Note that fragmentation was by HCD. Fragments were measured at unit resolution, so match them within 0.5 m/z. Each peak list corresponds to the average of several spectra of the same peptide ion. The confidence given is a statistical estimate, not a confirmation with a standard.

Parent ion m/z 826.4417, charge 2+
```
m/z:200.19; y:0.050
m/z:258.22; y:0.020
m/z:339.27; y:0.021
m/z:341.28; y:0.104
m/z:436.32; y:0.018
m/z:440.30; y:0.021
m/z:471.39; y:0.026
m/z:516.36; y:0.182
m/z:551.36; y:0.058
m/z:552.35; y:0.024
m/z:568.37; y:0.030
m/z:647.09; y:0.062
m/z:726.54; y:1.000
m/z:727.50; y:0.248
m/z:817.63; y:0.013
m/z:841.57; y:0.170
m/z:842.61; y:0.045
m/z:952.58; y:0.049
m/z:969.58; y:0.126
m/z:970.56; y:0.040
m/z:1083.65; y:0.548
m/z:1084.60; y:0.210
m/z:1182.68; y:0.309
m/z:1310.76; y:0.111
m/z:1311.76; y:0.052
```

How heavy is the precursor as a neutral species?
The m/z less the proton mass (1.00728), all multiplied by 2, is 1650.869 Da.

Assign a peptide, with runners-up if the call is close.
EVIQVNQDPLGVQGR (99%)

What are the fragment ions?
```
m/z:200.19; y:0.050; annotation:none
m/z:258.22; y:0.020; annotation:none
m/z:339.27; y:0.021; annotation:none
m/z:341.28; y:0.104; annotation:none
m/z:436.32; y:0.018; annotation:none
m/z:440.30; y:0.021; annotation:none
m/z:471.39; y:0.026; annotation:none
m/z:516.36; y:0.182; annotation:y5
m/z:551.36; y:0.058; annotation:b5-H2O
m/z:552.35; y:0.024; annotation:none
m/z:568.37; y:0.030; annotation:none
m/z:647.09; y:0.062; annotation:none
m/z:726.54; y:1.000; annotation:y7
m/z:727.50; y:0.248; annotation:y7 13C
m/z:817.63; y:0.013; annotation:none
m/z:841.57; y:0.170; annotation:y8
m/z:842.61; y:0.045; annotation:y8 13C
m/z:952.58; y:0.049; annotation:y9-NH3
m/z:969.58; y:0.126; annotation:y9
m/z:970.56; y:0.040; annotation:y9 13C
m/z:1083.65; y:0.548; annotation:y10
m/z:1084.60; y:0.210; annotation:y10 13C
m/z:1182.68; y:0.309; annotation:y11
m/z:1310.76; y:0.111; annotation:y12
m/z:1311.76; y:0.052; annotation:y12 13C
```